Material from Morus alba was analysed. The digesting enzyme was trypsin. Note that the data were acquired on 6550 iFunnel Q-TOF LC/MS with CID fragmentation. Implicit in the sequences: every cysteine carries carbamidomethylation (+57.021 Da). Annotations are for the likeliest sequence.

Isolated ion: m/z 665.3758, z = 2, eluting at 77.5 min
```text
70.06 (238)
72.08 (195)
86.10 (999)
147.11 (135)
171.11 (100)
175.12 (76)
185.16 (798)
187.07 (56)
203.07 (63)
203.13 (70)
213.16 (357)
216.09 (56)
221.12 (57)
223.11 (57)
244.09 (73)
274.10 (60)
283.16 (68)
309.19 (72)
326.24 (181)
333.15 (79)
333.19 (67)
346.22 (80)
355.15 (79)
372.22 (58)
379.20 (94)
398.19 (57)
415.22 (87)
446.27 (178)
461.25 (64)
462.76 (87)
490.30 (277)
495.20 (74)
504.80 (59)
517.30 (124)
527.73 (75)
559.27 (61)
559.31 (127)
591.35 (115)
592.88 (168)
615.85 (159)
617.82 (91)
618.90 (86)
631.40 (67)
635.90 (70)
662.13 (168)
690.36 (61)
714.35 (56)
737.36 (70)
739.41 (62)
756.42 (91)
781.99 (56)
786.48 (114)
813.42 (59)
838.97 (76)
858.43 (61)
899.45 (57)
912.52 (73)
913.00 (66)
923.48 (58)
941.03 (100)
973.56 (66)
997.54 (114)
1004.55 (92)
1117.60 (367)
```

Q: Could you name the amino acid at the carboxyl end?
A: Lysine, K.

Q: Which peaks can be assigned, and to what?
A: 72.08: Imm-V, 86.10: Imm-L/I, 147.11: y(1)+, 185.16: a(2)+, 203.07: internal-SD, 213.16: b(2)+, 333.19: y(2)+, 415.22: b(4)+, 446.27: y(3)+, 517.30: y(4)+, 559.31: y(10)++, 786.48: y(7)+, 813.42: b(8)+, 997.54: b(10)+, 1117.60: y(10)+

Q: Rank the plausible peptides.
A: {"IVSDEGVLALWK": "confident"}

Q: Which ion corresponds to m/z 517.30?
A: m/z 517.30 is assigned as y(4)+, that is, the last 4 residues (ALWK), charge 1+.

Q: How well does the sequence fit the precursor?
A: m/z calculated: 665.3743. Resulting error: +2.3 ppm.